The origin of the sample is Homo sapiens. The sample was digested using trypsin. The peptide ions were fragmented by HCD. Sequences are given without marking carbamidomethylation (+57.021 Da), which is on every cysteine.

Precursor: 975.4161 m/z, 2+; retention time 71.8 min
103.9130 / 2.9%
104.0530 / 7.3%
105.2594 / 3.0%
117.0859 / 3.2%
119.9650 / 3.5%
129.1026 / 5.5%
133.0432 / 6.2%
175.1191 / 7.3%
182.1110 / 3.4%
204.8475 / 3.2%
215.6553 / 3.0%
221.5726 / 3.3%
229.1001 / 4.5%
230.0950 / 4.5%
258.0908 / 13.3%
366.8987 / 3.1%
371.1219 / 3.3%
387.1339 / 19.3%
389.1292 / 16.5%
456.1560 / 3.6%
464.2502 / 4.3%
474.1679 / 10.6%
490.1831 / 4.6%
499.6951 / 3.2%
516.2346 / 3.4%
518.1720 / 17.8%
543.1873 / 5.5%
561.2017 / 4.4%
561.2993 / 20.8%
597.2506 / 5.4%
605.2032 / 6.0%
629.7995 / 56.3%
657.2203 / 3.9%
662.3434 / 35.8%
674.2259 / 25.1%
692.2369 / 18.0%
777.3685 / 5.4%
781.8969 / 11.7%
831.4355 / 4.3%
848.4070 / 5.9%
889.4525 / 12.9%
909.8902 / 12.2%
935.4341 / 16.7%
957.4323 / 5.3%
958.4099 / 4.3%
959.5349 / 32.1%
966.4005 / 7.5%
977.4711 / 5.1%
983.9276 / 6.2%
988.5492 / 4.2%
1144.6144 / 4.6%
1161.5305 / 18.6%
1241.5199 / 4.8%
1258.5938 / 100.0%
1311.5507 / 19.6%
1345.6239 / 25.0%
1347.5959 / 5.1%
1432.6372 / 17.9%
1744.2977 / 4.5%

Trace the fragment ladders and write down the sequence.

At charge 2+, a precursor m/z of 975.4161 gives a neutral mass of 1948.818 Da.

y series, read from the C-terminus, beginning at water plus a proton (19.018):
y1 175.1191: +156.1013 = R
y 464.2502: +289.1311 = residues not identified by this step
y 561.2993: +97.0491 = P
y 662.3434: +101.0441 = T
y 777.3685: +115.0251 = D
y 848.4070: +71.0385 = A
y 935.4341: +87.0271 = S
y 1161.5305: +226.0964 = a gap consistent with E + P
y 1258.5938: +97.0633 = P
y 1345.6239: +87.0301 = S
y 1432.6372: +87.0133 = S
MH+ minus the last y ion: 517.19 = residues not identified by this step

With a proton (1.007) as the starting point, the b ladder from the N-terminus reads:
b2 229.1001: +228.0928 = a gap consistent with D + L/I, or E + V, or M + P, or N + N
b3 389.1292: +160.0291 = C(+57.02)
b4 518.1720: +129.0428 = E
b5 605.2032: +87.0312 = S
b6 692.2369: +87.0337 = S

Reading, N- to C-terminus: {228.0928}CESSP{226.0964}SADTP{289.1311}R (unresolved stretches are given as masses).

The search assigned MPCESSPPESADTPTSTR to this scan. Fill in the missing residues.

MP accounts for the 228.0928 gap (calc. 228.093).
PE accounts for the 226.0964 gap (calc. 226.095).
TST accounts for the 289.1311 gap (calc. 289.127).
Total: 1948.814 Da calculated, 1948.818 Da from the precursor.

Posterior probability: 99%
Interpreted peaks:
104.0530: imm M
133.0432: imm C(cam)
175.1191: y(1)
229.1001: b(2)
230.0950: int(PC-28)
258.0908: int(PC)
371.1219: b(3)-18
387.1339: int(PCE)
389.1292: b(3)
464.2502: y(4)
518.1720: b(4)
561.2993: y(5)
597.2506: int(PPESAD)
605.2032: b(5)
629.7995: y(12)^2
662.3434: y(6)
674.2259: b(6)-18
692.2369: b(6)
777.3685: y(7)
848.4070: y(8)
909.8902: y(17)^2
935.4341: y(9)
966.4005: p-18^2
1161.5305: y(11)
1258.5938: y(12)
1345.6239: y(13)
1432.6372: y(14)